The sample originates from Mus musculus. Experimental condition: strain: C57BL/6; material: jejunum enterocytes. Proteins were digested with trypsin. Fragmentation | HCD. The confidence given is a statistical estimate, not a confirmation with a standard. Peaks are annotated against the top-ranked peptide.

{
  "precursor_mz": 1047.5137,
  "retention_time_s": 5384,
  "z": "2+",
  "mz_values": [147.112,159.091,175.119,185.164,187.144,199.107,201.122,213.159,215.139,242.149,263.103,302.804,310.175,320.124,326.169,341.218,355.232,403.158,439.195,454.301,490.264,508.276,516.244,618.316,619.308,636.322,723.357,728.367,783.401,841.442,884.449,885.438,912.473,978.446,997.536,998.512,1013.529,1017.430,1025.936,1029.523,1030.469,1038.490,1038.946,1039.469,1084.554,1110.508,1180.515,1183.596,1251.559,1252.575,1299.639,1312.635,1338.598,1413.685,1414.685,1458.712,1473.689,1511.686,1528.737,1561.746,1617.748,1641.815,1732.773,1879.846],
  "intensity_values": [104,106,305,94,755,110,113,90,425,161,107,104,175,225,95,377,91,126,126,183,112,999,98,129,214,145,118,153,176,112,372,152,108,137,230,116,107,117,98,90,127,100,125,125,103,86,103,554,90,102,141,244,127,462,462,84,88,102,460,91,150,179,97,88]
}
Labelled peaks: 147.112: y1, 310.175: y2, 508.276: y4, 783.401: y6, 884.449: y7, 997.536: y8, 1183.596: y10, 1312.635: y11, 1413.685: y12, 215.139: b2, 490.264: y4-H2O, 619.308: y5-NH3, 516.244: b5-H2O, 187.144: a2, 1038.490: precursor-H2O²⁺, 199.107: int(PT), 263.103: int(FD), 320.124: int(FDG), 1414.685: y12 iso1
What it could be:
#1 TIFDGFTEGEITFQPTYK (0.90)
Modifications: none
Precursor error: +6.4 ppm
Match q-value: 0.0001
Protein match: Type II inositol 1,4,5-trisphosphate 5-phosphatase (Inpp5b, Q8K337)
Residues: 566-583
Species: Mus musculus
Neutral mass: 2093.013 Da
Stretches of unproven order: T1-I2, F3-F6, G9-E10, F13-Q14, P15-T16